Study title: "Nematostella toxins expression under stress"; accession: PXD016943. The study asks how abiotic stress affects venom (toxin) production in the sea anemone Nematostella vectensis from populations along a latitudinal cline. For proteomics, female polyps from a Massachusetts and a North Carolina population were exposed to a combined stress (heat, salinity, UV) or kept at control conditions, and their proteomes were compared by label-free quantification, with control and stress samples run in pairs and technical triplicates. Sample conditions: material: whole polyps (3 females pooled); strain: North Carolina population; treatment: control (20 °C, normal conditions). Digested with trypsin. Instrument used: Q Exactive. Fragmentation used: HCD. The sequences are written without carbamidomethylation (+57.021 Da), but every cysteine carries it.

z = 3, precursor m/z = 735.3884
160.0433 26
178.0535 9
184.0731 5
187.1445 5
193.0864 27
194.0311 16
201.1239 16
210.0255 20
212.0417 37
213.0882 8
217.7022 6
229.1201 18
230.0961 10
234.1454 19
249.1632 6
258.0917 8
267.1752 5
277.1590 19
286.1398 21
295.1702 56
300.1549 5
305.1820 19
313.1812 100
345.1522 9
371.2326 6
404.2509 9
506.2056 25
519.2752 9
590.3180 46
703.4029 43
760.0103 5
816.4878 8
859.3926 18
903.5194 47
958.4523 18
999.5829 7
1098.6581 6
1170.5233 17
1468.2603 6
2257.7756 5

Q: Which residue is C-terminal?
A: K (lysine).

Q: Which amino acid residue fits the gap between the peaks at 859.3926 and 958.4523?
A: For a gap of 99.0597, the match is valine (V), with residue mass 99.0684.

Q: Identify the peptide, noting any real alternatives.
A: LDGLEEMAVETLSLLADVASK
How sure: 0.99
Other contenders: none

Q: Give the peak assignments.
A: {"234.1454": "y2", "305.1820": "y3", "404.2509": "y4", "519.2752": "y5", "590.3180": "y6", "703.4029": "y7", "816.4878": "y8", "903.5194": "y9", "229.1201": "b2", "286.1398": "b3", "859.3926": "b8", "958.4523": "b9", "999.5829": "y10-NH3", "1170.5233": "b11-H2O", "201.1239": "a2", "300.1549": "internal-GLE"}

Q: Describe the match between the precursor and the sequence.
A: Calculation gives m/z 735.3837, hence an error of +6.3 ppm.